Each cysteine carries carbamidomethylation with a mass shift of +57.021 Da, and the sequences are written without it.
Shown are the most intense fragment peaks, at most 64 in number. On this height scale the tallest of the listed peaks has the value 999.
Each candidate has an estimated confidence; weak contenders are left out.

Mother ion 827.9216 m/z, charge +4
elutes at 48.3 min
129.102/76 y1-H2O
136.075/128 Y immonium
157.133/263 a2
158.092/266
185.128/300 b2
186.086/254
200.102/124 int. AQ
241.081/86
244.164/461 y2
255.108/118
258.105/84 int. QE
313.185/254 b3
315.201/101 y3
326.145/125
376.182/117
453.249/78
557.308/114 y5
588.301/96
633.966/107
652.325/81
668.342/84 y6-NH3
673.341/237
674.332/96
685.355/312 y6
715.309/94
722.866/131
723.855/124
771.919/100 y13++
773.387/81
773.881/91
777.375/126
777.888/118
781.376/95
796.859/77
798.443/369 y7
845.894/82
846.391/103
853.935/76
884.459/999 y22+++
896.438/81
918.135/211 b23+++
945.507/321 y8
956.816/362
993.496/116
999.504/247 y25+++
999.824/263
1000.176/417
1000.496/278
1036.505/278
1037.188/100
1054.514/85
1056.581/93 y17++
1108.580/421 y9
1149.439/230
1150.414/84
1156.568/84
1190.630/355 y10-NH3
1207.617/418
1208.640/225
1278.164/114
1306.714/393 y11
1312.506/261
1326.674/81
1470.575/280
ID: LAQEDTPPETDYRLHHVVVYFIQNQAPK
How sure: 90%
Also possible: nothing close
Modified residues: none
Error: -1.6 ppm
Intensity explained: 47%
Protein's organism: Homo sapiens
Order not shown by the fragments: L1-A2, E4-T6, P7-D11, Y12-H15, H16-V17, N24-Q25, P27-K28

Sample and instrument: Origin (species): Homo sapiens. The protease here was trypsin. Acquired with HCD fragmentation.